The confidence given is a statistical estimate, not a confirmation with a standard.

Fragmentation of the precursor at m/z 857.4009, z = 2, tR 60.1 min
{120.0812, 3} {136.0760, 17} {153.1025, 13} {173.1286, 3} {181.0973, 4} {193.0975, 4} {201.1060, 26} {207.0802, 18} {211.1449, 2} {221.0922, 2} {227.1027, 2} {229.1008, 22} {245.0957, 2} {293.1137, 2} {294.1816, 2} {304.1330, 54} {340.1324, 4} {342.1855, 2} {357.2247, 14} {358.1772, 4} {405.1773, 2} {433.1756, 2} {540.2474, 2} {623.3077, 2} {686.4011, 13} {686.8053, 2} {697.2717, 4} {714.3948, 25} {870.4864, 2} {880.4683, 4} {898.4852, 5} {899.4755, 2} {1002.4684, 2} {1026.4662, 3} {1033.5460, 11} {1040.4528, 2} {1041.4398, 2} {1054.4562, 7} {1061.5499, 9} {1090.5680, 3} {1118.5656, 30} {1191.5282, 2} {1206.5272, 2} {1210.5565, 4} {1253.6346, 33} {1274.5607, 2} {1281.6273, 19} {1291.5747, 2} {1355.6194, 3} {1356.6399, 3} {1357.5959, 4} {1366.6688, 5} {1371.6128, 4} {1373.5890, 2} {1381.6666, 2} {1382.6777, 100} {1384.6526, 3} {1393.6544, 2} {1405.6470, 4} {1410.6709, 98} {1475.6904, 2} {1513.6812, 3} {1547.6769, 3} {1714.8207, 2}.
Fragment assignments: a12 at 1382.6777, b12 at 1410.6709, y3 at 304.1330, a11 at 1253.6346, b10 at 1118.5656, internal PM-CO at 201.1060, b6 at 714.3948, internal PM at 229.1008, b11 at 1281.6273, y2 at 207.0802, imm(Y) at 136.0760, b3 at 357.2247, a6 at 686.4011, a9 at 1033.5460, b9 at 1061.5499, b8 at 898.4852, internal PPY at 358.1772, internal YG-CO at 193.0975, b8-H2O at 880.4683, y13 at 1513.6812, a10 at 1090.5680, a2 at 173.1286, internal YG at 221.0922, y4 at 433.1756, internal EP at 227.1027, a8 at 870.4864, internal YE at 293.1137, b12-NH3 at 1393.6544, internal PSYG at 405.1773
Best hit: SIRPPYPSYGYEPMG
Estimated confidence: high
Elemental formula: C79H112N18O23S | Theoretical neutral mass: 1712.7868 Da | Intensity explained: 84% | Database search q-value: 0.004 | Organism: Homo sapiens

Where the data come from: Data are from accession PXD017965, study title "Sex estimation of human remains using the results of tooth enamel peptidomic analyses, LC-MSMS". Source organism: Homo sapiens. The experiment did not involve protease digestion of the sample. The data come from Q Exactive.